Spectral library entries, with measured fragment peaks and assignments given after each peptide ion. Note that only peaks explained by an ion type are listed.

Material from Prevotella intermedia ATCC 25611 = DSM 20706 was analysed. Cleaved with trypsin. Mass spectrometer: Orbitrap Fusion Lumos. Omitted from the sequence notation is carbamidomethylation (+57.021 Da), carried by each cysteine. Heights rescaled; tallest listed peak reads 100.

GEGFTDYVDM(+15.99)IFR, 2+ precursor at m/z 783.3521
120.0805:84 Imm-F
136.0754:100 Imm-Y
175.1189:37 y1
187.0710:68 b2
244.0927:61 b3
518.3073:39 y4-CH4SO
582.3036:25 y4
633.3374:45 y5-CH4SO
697.3326:47 y5
732.4033:42 y6-CH4SO
796.4052:50 y6
895.4673:38 y7-CH4SO
959.4589:44 y7
1010.4917:100 y8-CH4SO
1074.4937:77 y8
1111.5422:85 y9-CH4SO
1175.5414:73 y9
Certainty: 99%